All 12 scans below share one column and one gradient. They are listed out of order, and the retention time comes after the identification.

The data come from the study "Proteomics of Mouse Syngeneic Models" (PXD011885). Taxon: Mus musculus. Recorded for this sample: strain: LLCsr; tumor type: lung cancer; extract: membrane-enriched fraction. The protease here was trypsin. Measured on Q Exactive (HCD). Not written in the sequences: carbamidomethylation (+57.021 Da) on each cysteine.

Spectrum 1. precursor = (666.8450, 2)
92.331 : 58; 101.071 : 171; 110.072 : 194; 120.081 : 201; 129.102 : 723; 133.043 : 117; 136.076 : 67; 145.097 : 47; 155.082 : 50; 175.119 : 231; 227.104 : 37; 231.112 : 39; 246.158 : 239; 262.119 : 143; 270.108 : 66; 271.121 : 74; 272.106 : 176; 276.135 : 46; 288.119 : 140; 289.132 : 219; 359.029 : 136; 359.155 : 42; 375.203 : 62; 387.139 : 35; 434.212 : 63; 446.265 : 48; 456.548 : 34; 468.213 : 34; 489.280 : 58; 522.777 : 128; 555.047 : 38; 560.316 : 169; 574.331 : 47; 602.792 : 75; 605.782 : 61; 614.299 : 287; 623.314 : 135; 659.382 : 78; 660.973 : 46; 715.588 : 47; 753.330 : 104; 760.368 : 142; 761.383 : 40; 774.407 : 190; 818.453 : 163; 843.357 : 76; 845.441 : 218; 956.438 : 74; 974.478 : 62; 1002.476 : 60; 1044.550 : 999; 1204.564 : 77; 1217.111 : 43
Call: KCPEMLQSLAR (0.99)
Peak labels:
92.331 : 58 <none>; 101.071 : 171 <immonium Q>; 110.072 : 194 <none>; 120.081 : 201 <none>; 129.102 : 723 <none>; 133.043 : 117 <immonium C(cam)>; 136.076 : 67 <none>; 145.097 : 47 <none>; 155.082 : 50 <none>; 175.119 : 231 <y1>; 227.104 : 37 <none>; 231.112 : 39 <none>; 246.158 : 239 <y2>; 262.119 : 143 <none>; 270.108 : 66 <none>; 271.121 : 74 <b2-H2O>; 272.106 : 176 <b2-NH3>; 276.135 : 46 <none>; 288.119 : 140 <none>; 289.132 : 219 <b2>; 359.029 : 136 <none>; 359.155 : 42 <none>; 375.203 : 62 <none>; 387.139 : 35 <none>; 434.212 : 63 <none>; 446.265 : 48 <none>; 456.548 : 34 <none>; 468.213 : 34 <none>; 489.280 : 58 <none>; 522.777 : 128 <y9(2+)>; 555.047 : 38 <none>; 560.316 : 169 <none>; 574.331 : 47 <y5>; 602.792 : 75 <y10(2+)>; 605.782 : 61 <none>; 614.299 : 287 <none>; 623.314 : 135 <none>; 659.382 : 78 <none>; 660.973 : 46 <none>; 715.588 : 47 <none>; 753.330 : 104 <none>; 760.368 : 142 <none>; 761.383 : 40 <none>; 774.407 : 190 <none>; 818.453 : 163 <y7>; 843.357 : 76 <none>; 845.441 : 218 <none>; 956.438 : 74 <b8-H2O>; 974.478 : 62 <none>; 1002.476 : 60 <none>; 1044.550 : 999 <y9>; 1204.564 : 77 <none>; 1217.111 : 43 <none>
Retention time: 60.4 min

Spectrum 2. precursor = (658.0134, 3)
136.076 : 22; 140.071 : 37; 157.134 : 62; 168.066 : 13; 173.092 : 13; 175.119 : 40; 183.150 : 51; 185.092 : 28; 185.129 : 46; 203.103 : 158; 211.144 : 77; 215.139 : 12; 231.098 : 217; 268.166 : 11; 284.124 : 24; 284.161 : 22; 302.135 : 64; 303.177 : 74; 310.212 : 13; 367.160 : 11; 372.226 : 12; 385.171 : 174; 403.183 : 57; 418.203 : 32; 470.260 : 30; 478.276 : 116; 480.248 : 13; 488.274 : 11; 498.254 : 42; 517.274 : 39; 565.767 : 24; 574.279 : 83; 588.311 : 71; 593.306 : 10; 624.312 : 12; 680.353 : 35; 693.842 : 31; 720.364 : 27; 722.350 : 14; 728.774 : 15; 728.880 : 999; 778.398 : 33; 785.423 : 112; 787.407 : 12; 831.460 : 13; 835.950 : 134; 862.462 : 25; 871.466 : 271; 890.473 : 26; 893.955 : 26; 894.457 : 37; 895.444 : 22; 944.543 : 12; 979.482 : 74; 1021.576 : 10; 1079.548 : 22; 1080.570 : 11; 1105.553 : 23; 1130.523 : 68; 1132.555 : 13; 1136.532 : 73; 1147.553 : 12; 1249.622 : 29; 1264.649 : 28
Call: TEATIPLVPGRDEDFVGR (0.99)
Peak labels:
136.076 : 22 <none>; 140.071 : 37 <none>; 157.134 : 62 <none>; 168.066 : 13 <none>; 173.092 : 13 <internal AT>; 175.119 : 40 <y1>; 183.150 : 51 <internal IP-CO>; 185.092 : 28 <none>; 185.129 : 46 <none>; 203.103 : 158 <a2>; 211.144 : 77 <internal IP>; 215.139 : 12 <internal TI>; 231.098 : 217 <b2>; 268.166 : 11 <none>; 284.124 : 24 <b3-H2O>; 284.161 : 22 <none>; 302.135 : 64 <b3>; 303.177 : 74 <none>; 310.212 : 13 <internal PLV>; 367.160 : 11 <none>; 372.226 : 12 <none>; 385.171 : 174 <b4-H2O>; 403.183 : 57 <b4>; 418.203 : 32 <none>; 470.260 : 30 <none>; 478.276 : 116 <y4>; 480.248 : 13 <none>; 488.274 : 11 <none>; 498.254 : 42 <b5-H2O>; 517.274 : 39 <none>; 565.767 : 24 <y10-NH3(2+)>; 574.279 : 83 <y10(2+)>; 588.311 : 71 <none>; 593.306 : 10 <y5>; 624.312 : 12 <none>; 680.353 : 35 <y12(2+)>; 693.842 : 31 <none>; 720.364 : 27 <y13-NH3(2+)>; 722.350 : 14 <y6>; 728.774 : 15 <none>; 728.880 : 999 <y13(2+)>; 778.398 : 33 <none>; 785.423 : 112 <y14(2+)>; 787.407 : 12 <none>; 831.460 : 13 <none>; 835.950 : 134 <y15(2+)>; 862.462 : 25 <y16-H2O(2+)>; 871.466 : 271 <y16(2+)>; 890.473 : 26 <none>; 893.955 : 26 <none>; 894.457 : 37 <none>; 895.444 : 22 <none>; 944.543 : 12 <none>; 979.482 : 74 <none>; 1021.576 : 10 <none>; 1079.548 : 22 <none>; 1080.570 : 11 <none>; 1105.553 : 23 <none>; 1130.523 : 68 <y10-NH3>; 1132.555 : 13 <none>; 1136.532 : 73 <none>; 1147.553 : 12 <y10>; 1249.622 : 29 <none>; 1264.649 : 28 <none>
Probably mixed in: LASTLVHLGEYQAAVDGAR (3+, m/z 657.68): b2 185.13, y3 303.18, y4 418.20, y5 517.27, y6 588.31, y8 787.41, b10 1021.58, y11 1136.53, y12 1249.62
Retention time: 89.1 min

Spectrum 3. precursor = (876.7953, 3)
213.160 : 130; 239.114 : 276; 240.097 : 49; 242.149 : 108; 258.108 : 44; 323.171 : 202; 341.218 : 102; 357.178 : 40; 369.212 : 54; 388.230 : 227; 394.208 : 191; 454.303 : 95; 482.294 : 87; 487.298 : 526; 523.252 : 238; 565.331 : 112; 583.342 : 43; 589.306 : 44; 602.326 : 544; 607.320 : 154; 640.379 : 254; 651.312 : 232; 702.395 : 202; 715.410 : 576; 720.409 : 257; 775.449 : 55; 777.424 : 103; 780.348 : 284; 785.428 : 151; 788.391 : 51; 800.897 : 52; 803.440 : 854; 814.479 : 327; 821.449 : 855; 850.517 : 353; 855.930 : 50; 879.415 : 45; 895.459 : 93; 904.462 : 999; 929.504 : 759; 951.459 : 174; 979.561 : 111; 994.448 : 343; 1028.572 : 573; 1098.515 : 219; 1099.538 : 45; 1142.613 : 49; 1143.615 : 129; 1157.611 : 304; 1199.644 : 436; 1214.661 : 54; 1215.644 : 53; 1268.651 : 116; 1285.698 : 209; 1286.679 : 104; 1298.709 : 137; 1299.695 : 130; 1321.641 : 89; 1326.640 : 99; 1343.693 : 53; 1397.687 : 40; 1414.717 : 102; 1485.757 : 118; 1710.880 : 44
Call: HTPSLALTPPQAEQEVDVLDVNVR (0.99)
Peak labels:
213.160 : 130 <internal VL>; 239.114 : 276 <b2>; 240.097 : 49 <internal EQ-H2O>; 242.149 : 108 <none>; 258.108 : 44 <internal EQ>; 323.171 : 202 <internal PPQ>; 341.218 : 102 <none>; 357.178 : 40 <internal QEV>; 369.212 : 54 <internal PSLA>; 388.230 : 227 <y3>; 394.208 : 191 <internal PPQA>; 454.303 : 95 <none>; 482.294 : 87 <internal PSLAL>; 487.298 : 526 <y4>; 523.252 : 238 <internal PPQAE>; 565.331 : 112 <none>; 583.342 : 43 <internal PSLALT>; 589.306 : 44 <b6-H2O>; 602.326 : 544 <y5>; 607.320 : 154 <b6>; 640.379 : 254 <none>; 651.312 : 232 <internal PPQAEQ>; 702.395 : 202 <b7-H2O>; 715.410 : 576 <y6>; 720.409 : 257 <b7>; 775.449 : 55 <none>; 777.424 : 103 <none>; 780.348 : 284 <none>; 785.428 : 151 <none>; 788.391 : 51 <none>; 800.897 : 52 <b15(2+)>; 803.440 : 854 <b8-H2O>; 814.479 : 327 <y7>; 821.449 : 855 <b8>; 850.517 : 353 <none>; 855.930 : 50 <y15(2+)>; 879.415 : 45 <none>; 895.459 : 93 <y16-H2O(2+)>; 904.462 : 999 <y16(2+)>; 929.504 : 759 <y8>; 951.459 : 174 <none>; 979.561 : 111 <none>; 994.448 : 343 <none>; 1028.572 : 573 <y9>; 1098.515 : 219 <none>; 1099.538 : 45 <none>; 1142.613 : 49 <none>; 1143.615 : 129 <b11>; 1157.611 : 304 <y10>; 1199.644 : 436 <none>; 1214.661 : 54 <b12>; 1215.644 : 53 <none>; 1268.651 : 116 <y11-NH3>; 1285.698 : 209 <none>; 1286.679 : 104 <none>; 1298.709 : 137 <none>; 1299.695 : 130 <none>; 1321.641 : 89 <none>; 1326.640 : 99 <none>; 1343.693 : 53 <b13>; 1397.687 : 40 <y12-NH3>; 1414.717 : 102 <y12>; 1485.757 : 118 <y13>; 1710.880 : 44 <y15>
Retention time: 106.6 min

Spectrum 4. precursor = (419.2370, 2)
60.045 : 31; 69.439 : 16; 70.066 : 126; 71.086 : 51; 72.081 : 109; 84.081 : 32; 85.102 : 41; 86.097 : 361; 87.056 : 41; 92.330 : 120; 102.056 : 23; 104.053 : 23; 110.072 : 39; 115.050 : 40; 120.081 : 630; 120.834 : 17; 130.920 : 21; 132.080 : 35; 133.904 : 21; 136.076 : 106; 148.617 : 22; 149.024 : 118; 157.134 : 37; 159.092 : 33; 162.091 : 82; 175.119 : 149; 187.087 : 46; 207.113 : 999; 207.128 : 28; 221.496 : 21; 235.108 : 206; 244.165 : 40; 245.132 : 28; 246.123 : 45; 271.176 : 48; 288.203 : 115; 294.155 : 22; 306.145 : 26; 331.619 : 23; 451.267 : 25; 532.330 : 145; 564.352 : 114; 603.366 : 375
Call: SFALMLR (0.90)
Peak labels:
60.045 : 31 <a1>; 69.439 : 16 <none>; 70.066 : 126 <none>; 71.086 : 51 <none>; 72.081 : 109 <none>; 84.081 : 32 <none>; 85.102 : 41 <none>; 86.097 : 361 <immonium L/I>; 87.056 : 41 <none>; 92.330 : 120 <none>; 102.056 : 23 <none>; 104.053 : 23 <immonium M>; 110.072 : 39 <none>; 115.050 : 40 <none>; 120.081 : 630 <immonium F>; 120.834 : 17 <none>; 130.920 : 21 <none>; 132.080 : 35 <none>; 133.904 : 21 <none>; 136.076 : 106 <none>; 148.617 : 22 <none>; 149.024 : 118 <none>; 157.134 : 37 <none>; 159.092 : 33 <none>; 162.091 : 82 <none>; 175.119 : 149 <y1>; 187.087 : 46 <none>; 207.113 : 999 <a2>; 207.128 : 28 <none>; 221.496 : 21 <none>; 235.108 : 206 <b2>; 244.165 : 40 <none>; 245.132 : 28 <internal LM>; 246.123 : 45 <none>; 271.176 : 48 <y2-NH3>; 288.203 : 115 <y2>; 294.155 : 22 <none>; 306.145 : 26 <b3>; 331.619 : 23 <none>; 451.267 : 25 <none>; 532.330 : 145 <y4>; 564.352 : 114 <none>; 603.366 : 375 <y5>
Retention time: 85.3 min

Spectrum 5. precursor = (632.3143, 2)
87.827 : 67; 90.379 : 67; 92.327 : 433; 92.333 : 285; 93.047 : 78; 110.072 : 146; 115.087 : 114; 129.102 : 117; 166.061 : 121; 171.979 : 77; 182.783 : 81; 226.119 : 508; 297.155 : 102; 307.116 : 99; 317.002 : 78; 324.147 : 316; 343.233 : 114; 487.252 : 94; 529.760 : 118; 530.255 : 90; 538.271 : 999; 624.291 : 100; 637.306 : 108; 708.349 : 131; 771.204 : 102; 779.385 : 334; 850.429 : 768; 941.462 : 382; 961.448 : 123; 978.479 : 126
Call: TSPQAAASQSTSK (0.99)
Peak labels:
87.827 : 67 <none>; 90.379 : 67 <none>; 92.327 : 433 <none>; 92.333 : 285 <none>; 93.047 : 78 <none>; 110.072 : 146 <none>; 115.087 : 114 <none>; 129.102 : 117 <y1-H2O>; 166.061 : 121 <none>; 171.979 : 77 <none>; 182.783 : 81 <none>; 226.119 : 508 <internal PQ>; 297.155 : 102 <internal PQA>; 307.116 : 99 <none>; 317.002 : 78 <none>; 324.147 : 316 <none>; 343.233 : 114 <none>; 487.252 : 94 <none>; 529.760 : 118 <y11-NH3(2+)>; 530.255 : 90 <none>; 538.271 : 999 <y11(2+)>; 624.291 : 100 <none>; 637.306 : 108 <y6>; 708.349 : 131 <y7>; 771.204 : 102 <none>; 779.385 : 334 <y8>; 850.429 : 768 <y9>; 941.462 : 382 <none>; 961.448 : 123 <y10-NH3>; 978.479 : 126 <y10>
Retention time: 27.7 min

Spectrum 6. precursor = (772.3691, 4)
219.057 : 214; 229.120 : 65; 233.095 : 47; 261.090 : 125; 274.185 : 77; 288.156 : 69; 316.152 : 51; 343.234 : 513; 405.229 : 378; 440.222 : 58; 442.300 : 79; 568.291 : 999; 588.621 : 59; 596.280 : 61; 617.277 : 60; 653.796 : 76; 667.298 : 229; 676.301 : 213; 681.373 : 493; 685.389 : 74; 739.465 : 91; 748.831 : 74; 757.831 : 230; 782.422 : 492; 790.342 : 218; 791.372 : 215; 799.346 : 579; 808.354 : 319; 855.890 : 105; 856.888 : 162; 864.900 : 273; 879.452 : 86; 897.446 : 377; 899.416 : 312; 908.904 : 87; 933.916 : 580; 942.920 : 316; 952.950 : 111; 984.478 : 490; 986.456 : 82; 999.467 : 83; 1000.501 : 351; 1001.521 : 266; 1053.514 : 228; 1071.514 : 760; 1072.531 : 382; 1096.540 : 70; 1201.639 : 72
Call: EMVVHVDSSHTEYTLSSLSSDTLYMVR (0.99)
Peak labels:
219.057 : 214 <none>; 229.120 : 65 <none>; 233.095 : 47 <a2>; 261.090 : 125 <b2>; 274.185 : 77 <y2>; 288.156 : 69 <internal LSS>; 316.152 : 51 <none>; 343.234 : 513 <none>; 405.229 : 378 <y3>; 440.222 : 58 <y7-H2O(2+)>; 442.300 : 79 <none>; 568.291 : 999 <y4>; 588.621 : 59 <none>; 596.280 : 61 <b5>; 617.277 : 60 <none>; 653.796 : 76 <none>; 667.298 : 229 <b12-H2O(2+)>; 676.301 : 213 <b12(2+)>; 681.373 : 493 <y5>; 685.389 : 74 <none>; 739.465 : 91 <none>; 748.831 : 74 <b13-H2O(2+)>; 757.831 : 230 <b13(2+)>; 782.422 : 492 <y6>; 790.342 : 218 <none>; 791.372 : 215 <none>; 799.346 : 579 <b14-H2O(2+)>; 808.354 : 319 <b14(2+)>; 855.890 : 105 <b15-H2O(2+)>; 856.888 : 162 <none>; 864.900 : 273 <b15(2+)>; 879.452 : 86 <none>; 897.446 : 377 <y7>; 899.416 : 312 <b16-H2O(2+)>; 908.904 : 87 <none>; 933.916 : 580 <none>; 942.920 : 316 <b17-H2O(2+)>; 952.950 : 111 <none>; 984.478 : 490 <y8>; 986.456 : 82 <none>; 999.467 : 83 <b18-H2O(2+)>; 1000.501 : 351 <none>; 1001.521 : 266 <none>; 1053.514 : 228 <y9-H2O>; 1071.514 : 760 <y9>; 1072.531 : 382 <none>; 1096.540 : 70 <none>; 1201.639 : 72 <none>
Retention time: 111.6 min

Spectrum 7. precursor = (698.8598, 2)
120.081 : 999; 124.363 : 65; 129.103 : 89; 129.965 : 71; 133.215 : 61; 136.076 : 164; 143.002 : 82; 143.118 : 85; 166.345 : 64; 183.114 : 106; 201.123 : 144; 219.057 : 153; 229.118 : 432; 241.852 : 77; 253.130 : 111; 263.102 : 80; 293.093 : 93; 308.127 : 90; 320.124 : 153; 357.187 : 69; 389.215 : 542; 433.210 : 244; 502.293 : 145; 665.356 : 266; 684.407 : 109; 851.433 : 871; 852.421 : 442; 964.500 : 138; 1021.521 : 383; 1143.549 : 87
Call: LDFGIGEYINQK (0.99)
Peak labels:
120.081 : 999 <immonium F>; 124.363 : 65 <none>; 129.103 : 89 <y1-H2O>; 129.965 : 71 <none>; 133.215 : 61 <none>; 136.076 : 164 <immonium Y>; 143.002 : 82 <none>; 143.118 : 85 <none>; 166.345 : 64 <none>; 183.114 : 106 <none>; 201.123 : 144 <a2>; 219.057 : 153 <none>; 229.118 : 432 <b2>; 241.852 : 77 <none>; 253.130 : 111 <none>; 263.102 : 80 <internal DF>; 293.093 : 93 <none>; 308.127 : 90 <none>; 320.124 : 153 <internal DFG>; 357.187 : 69 <none>; 389.215 : 542 <y3>; 433.210 : 244 <b4>; 502.293 : 145 <y4>; 665.356 : 266 <y5>; 684.407 : 109 <none>; 851.433 : 871 <y7>; 852.421 : 442 <none>; 964.500 : 138 <y8>; 1021.521 : 383 <y9>; 1143.549 : 87 <none>
Retention time: 103.2 min

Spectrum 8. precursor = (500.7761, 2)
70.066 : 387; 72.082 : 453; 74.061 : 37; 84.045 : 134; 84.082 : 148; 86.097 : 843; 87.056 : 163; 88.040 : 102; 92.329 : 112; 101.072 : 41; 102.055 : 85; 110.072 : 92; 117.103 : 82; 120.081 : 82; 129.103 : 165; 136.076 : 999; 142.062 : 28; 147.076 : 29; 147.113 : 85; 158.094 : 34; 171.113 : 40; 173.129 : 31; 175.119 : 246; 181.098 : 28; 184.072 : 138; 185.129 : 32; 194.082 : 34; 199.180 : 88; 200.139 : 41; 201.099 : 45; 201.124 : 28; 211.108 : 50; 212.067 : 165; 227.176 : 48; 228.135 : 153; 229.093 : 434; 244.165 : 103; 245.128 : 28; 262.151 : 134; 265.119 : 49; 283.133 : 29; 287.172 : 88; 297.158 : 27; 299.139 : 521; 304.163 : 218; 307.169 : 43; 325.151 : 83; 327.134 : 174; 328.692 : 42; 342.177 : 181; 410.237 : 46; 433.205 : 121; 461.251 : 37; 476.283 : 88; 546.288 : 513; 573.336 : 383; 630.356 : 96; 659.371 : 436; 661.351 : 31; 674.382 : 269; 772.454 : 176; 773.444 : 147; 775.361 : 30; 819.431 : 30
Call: NNLILEER (0.99)
Peak labels:
70.066 : 387 <none>; 72.082 : 453 <none>; 74.061 : 37 <none>; 84.045 : 134 <immonium E-H2O>; 84.082 : 148 <none>; 86.097 : 843 <immonium L/I>; 87.056 : 163 <a1>; 88.040 : 102 <none>; 92.329 : 112 <none>; 101.072 : 41 <none>; 102.055 : 85 <immonium E>; 110.072 : 92 <none>; 117.103 : 82 <none>; 120.081 : 82 <none>; 129.103 : 165 <none>; 136.076 : 999 <none>; 142.062 : 28 <none>; 147.076 : 29 <none>; 147.113 : 85 <none>; 158.094 : 34 <y1-NH3>; 171.113 : 40 <none>; 173.129 : 31 <none>; 175.119 : 246 <y1>; 181.098 : 28 <none>; 184.072 : 138 <none>; 185.129 : 32 <none>; 194.082 : 34 <none>; 199.180 : 88 <none>; 200.139 : 41 <none>; 201.099 : 45 <a2>; 201.124 : 28 <none>; 211.108 : 50 <none>; 212.067 : 165 <b2-NH3>; 227.176 : 48 <none>; 228.135 : 153 <none>; 229.093 : 434 <b2>; 244.165 : 103 <none>; 245.128 : 28 <none>; 262.151 : 134 <none>; 265.119 : 49 <none>; 283.133 : 29 <none>; 287.172 : 88 <none>; 297.158 : 27 <none>; 299.139 : 521 <none>; 304.163 : 218 <y2>; 307.169 : 43 <none>; 325.151 : 83 <b3-NH3>; 327.134 : 174 <none>; 328.692 : 42 <none>; 342.177 : 181 <b3>; 410.237 : 46 <none>; 433.205 : 121 <y3>; 461.251 : 37 <none>; 476.283 : 88 <none>; 546.288 : 513 <y4>; 573.336 : 383 <none>; 630.356 : 96 <none>; 659.371 : 436 <y5>; 661.351 : 31 <none>; 674.382 : 269 <none>; 772.454 : 176 <y6>; 773.444 : 147 <none>; 775.361 : 30 <none>; 819.431 : 30 <none>
Retention time: 59.7 min

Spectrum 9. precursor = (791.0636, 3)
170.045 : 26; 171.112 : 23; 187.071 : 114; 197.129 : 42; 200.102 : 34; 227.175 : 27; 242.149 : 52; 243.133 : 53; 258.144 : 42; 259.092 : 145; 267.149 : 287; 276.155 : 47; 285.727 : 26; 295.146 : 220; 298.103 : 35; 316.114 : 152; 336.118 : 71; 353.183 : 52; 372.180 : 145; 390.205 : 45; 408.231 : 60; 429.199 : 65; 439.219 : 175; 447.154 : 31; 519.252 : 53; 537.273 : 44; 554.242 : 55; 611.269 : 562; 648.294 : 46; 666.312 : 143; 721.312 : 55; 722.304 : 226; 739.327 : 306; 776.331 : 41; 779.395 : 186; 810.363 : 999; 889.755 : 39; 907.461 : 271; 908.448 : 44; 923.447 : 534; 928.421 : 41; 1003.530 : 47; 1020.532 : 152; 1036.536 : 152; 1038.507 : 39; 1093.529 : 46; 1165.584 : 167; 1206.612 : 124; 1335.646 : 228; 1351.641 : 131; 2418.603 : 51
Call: FFLEEIQLGEELLAQGDYEK (0.99)
Peak labels:
170.045 : 26 <none>; 171.112 : 23 <internal LG>; 187.071 : 114 <internal GE>; 197.129 : 42 <none>; 200.102 : 34 <internal AQ>; 227.175 : 27 <internal LL>; 242.149 : 52 <internal IQ>; 243.133 : 53 <internal LE>; 258.144 : 42 <y2-H2O>; 259.092 : 145 <internal EE>; 267.149 : 287 <a2>; 276.155 : 47 <y2>; 285.727 : 26 <none>; 295.146 : 220 <b2>; 298.103 : 35 <internal GEE-H2O>; 316.114 : 152 <internal GEE>; 336.118 : 71 <internal GDY>; 353.183 : 52 <none>; 372.180 : 145 <internal LEE>; 390.205 : 45 <internal FLE>; 408.231 : 60 <b3>; 429.199 : 65 <internal LGEE>; 439.219 : 175 <y3>; 447.154 : 31 <none>; 519.252 : 53 <b4-H2O>; 537.273 : 44 <b4>; 554.242 : 55 <y4>; 611.269 : 562 <y5>; 648.294 : 46 <b5-H2O>; 666.312 : 143 <b5>; 721.312 : 55 <y6-H2O>; 722.304 : 226 <y6-NH3>; 739.327 : 306 <y6>; 776.331 : 41 <none>; 779.395 : 186 <b6>; 810.363 : 999 <y7>; 889.755 : 39 <none>; 907.461 : 271 <b7>; 908.448 : 44 <none>; 923.447 : 534 <y8>; 928.421 : 41 <none>; 1003.530 : 47 <b8-NH3>; 1020.532 : 152 <b8>; 1036.536 : 152 <y9>; 1038.507 : 39 <none>; 1093.529 : 46 <none>; 1165.584 : 167 <y10>; 1206.612 : 124 <b10>; 1335.646 : 228 <b11>; 1351.641 : 131 <y12>; 2418.603 : 51 <none>
Retention time: 150.4 min

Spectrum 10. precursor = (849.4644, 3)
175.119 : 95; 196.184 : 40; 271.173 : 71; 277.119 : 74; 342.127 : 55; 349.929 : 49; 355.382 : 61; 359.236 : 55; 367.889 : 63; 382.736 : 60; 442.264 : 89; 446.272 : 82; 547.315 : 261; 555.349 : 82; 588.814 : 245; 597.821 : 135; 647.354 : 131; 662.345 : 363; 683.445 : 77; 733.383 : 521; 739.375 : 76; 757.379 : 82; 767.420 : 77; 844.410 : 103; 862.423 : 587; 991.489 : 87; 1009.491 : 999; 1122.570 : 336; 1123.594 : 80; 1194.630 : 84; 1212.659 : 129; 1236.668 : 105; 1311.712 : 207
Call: LGSLALKPEDSTVLLFEADTSALR (0.99)
Peak labels:
175.119 : 95 <y1>; 196.184 : 40 <none>; 271.173 : 71 <y2-NH3>; 277.119 : 74 <internal FE>; 342.127 : 55 <internal PED>; 349.929 : 49 <none>; 355.382 : 61 <none>; 359.236 : 55 <y3>; 367.889 : 63 <none>; 382.736 : 60 <none>; 442.264 : 89 <b5>; 446.272 : 82 <y4>; 547.315 : 261 <y5>; 555.349 : 82 <b6>; 588.814 : 245 <none>; 597.821 : 135 <b12-H2O(2+)>; 647.354 : 131 <b13-H2O(2+)>; 662.345 : 363 <y6>; 683.445 : 77 <b7>; 733.383 : 521 <y7>; 739.375 : 76 <none>; 757.379 : 82 <none>; 767.420 : 77 <none>; 844.410 : 103 <y8-H2O>; 862.423 : 587 <y8>; 991.489 : 87 <y9-H2O>; 1009.491 : 999 <y9>; 1122.570 : 336 <y10>; 1123.594 : 80 <none>; 1194.630 : 84 <b12-H2O>; 1212.659 : 129 <none>; 1236.668 : 105 <none>; 1311.712 : 207 <b13>
Retention time: 122.2 min

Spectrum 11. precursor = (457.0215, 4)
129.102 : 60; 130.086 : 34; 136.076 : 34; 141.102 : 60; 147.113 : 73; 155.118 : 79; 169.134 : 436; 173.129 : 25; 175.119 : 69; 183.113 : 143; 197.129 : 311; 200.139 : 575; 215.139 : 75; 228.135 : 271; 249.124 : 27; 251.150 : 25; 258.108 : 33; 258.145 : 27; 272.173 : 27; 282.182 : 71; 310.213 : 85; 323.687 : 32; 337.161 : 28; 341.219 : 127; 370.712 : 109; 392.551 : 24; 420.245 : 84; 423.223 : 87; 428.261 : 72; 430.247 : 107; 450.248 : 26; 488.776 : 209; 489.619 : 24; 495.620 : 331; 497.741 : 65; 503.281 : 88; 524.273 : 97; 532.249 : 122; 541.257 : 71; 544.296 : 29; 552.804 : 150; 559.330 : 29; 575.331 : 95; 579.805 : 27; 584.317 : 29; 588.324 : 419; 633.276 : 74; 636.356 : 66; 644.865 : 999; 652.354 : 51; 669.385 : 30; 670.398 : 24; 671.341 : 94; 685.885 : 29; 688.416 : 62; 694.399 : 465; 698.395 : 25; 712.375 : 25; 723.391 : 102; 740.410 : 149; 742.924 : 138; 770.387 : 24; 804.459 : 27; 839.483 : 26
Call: NLLPVLAQHVAGPSRPR (0.99)
Peak labels:
129.102 : 60 <none>; 130.086 : 34 <none>; 136.076 : 34 <none>; 141.102 : 60 <none>; 147.113 : 73 <none>; 155.118 : 79 <none>; 169.134 : 436 <internal PV-CO>; 173.129 : 25 <none>; 175.119 : 69 <y1>; 183.113 : 143 <none>; 197.129 : 311 <internal PV>; 200.139 : 575 <a2>; 215.139 : 75 <none>; 228.135 : 271 <b2>; 249.124 : 27 <none>; 251.150 : 25 <none>; 258.108 : 33 <none>; 258.145 : 27 <none>; 272.173 : 27 <y2>; 282.182 : 71 <none>; 310.213 : 85 <internal LPV>; 323.687 : 32 <none>; 337.161 : 28 <internal AQH>; 341.219 : 127 <b3>; 370.712 : 109 <y7(2+)>; 392.551 : 24 <y11(3+)>; 420.245 : 84 <y8(2+)>; 423.223 : 87 <none>; 428.261 : 72 <none>; 430.247 : 107 <y12(3+)>; 450.248 : 26 <internal LAQH>; 488.776 : 209 <y9(2+)>; 489.619 : 24 <none>; 495.620 : 331 <y14(3+)>; 497.741 : 65 <none>; 503.281 : 88 <none>; 524.273 : 97 <none>; 532.249 : 122 <none>; 541.257 : 71 <none>; 544.296 : 29 <y10-NH3(2+)>; 552.804 : 150 <y10(2+)>; 559.330 : 29 <none>; 575.331 : 95 <none>; 579.805 : 27 <y11-NH3(2+)>; 584.317 : 29 <none>; 588.324 : 419 <y11(2+)>; 633.276 : 74 <none>; 636.356 : 66 <y12-NH3(2+)>; 644.865 : 999 <y12(2+)>; 652.354 : 51 <y6-NH3>; 669.385 : 30 <y6>; 670.398 : 24 <none>; 671.341 : 94 <none>; 685.885 : 29 <y13-NH3(2+)>; 688.416 : 62 <none>; 694.399 : 465 <y13(2+)>; 698.395 : 25 <none>; 712.375 : 25 <none>; 723.391 : 102 <y7-NH3>; 740.410 : 149 <y7>; 742.924 : 138 <y14(2+)>; 770.387 : 24 <none>; 804.459 : 27 <none>; 839.483 : 26 <y8>
Retention time: 75.3 min

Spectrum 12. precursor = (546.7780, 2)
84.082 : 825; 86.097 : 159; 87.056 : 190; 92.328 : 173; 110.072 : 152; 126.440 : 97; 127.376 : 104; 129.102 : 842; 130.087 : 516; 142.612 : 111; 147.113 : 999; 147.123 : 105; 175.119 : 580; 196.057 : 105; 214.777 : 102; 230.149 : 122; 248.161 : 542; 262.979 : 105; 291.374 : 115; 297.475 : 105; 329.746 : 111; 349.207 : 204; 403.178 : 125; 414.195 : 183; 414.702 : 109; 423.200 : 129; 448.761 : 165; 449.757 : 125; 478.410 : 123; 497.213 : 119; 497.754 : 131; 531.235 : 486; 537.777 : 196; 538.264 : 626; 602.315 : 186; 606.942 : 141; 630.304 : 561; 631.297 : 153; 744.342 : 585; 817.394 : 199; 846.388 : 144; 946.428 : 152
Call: RDMQVNTTK (0.99)
Peak labels:
84.082 : 825 <immonium K-NH3>; 86.097 : 159 <none>; 87.056 : 190 <immonium N>; 92.328 : 173 <none>; 110.072 : 152 <none>; 126.440 : 97 <none>; 127.376 : 104 <none>; 129.102 : 842 <y1-H2O>; 130.087 : 516 <y1-NH3>; 142.612 : 111 <none>; 147.113 : 999 <y1>; 147.123 : 105 <none>; 175.119 : 580 <none>; 196.057 : 105 <none>; 214.777 : 102 <none>; 230.149 : 122 <y2-H2O>; 248.161 : 542 <y2>; 262.979 : 105 <none>; 291.374 : 115 <none>; 297.475 : 105 <none>; 329.746 : 111 <none>; 349.207 : 204 <y3>; 403.178 : 125 <b3>; 414.195 : 183 <b7-H2O(2+)>; 414.702 : 109 <none>; 423.200 : 129 <b7(2+)>; 448.761 : 165 <none>; 449.757 : 125 <none>; 478.410 : 123 <none>; 497.213 : 119 <none>; 497.754 : 131 <none>; 531.235 : 486 <b4>; 537.777 : 196 <prec-H2O(2+)>; 538.264 : 626 <prec-NH3(2+)>; 602.315 : 186 <none>; 606.942 : 141 <none>; 630.304 : 561 <b5>; 631.297 : 153 <none>; 744.342 : 585 <b6>; 817.394 : 199 <none>; 846.388 : 144 <none>; 946.428 : 152 <none>
Retention time: 24.8 min